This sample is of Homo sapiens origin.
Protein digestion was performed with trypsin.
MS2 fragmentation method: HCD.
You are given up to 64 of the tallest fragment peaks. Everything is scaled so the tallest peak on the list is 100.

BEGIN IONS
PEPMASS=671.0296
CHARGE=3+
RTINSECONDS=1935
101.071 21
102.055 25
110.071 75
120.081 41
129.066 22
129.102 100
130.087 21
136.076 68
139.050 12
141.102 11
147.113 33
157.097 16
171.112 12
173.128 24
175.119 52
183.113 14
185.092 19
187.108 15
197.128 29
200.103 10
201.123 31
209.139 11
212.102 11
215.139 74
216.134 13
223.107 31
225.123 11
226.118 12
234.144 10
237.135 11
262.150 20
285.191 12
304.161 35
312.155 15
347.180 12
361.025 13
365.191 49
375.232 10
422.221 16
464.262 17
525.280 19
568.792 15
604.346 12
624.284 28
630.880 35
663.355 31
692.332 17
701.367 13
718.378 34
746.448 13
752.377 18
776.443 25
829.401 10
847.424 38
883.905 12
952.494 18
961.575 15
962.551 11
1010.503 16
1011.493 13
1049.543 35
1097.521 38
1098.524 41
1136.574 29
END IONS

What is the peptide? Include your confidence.
LNHVAAGLVSPSLKSDTSSK 0.99

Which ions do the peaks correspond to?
{"y1-H2O": 129.102, "imm. H": 110.071, "b3": 365.191, "y10": 1049.543, "y1": 147.113, "b7": 663.355, "y11": 1136.574, "y6": 624.284, "b8": 776.443, "y1-NH3": 130.087, "y10²⁺": 525.280, "y7": 752.377, "y9": 952.494, "b4": 464.262, "y4": 422.221, "y11²⁺": 568.792, "y2-H2O": 216.134, "b3-H2O": 347.180, "b10": 962.551, "y2": 234.144, "int AAG": 200.103}

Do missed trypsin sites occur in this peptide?
1: after K14.

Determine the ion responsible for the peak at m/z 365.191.
m/z: 365.191 | Ion: b3 | Description: the first 3 residues (LNH), charge 1+

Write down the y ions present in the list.
y1, y2, y4, y6, y7, y9, y10 and y11.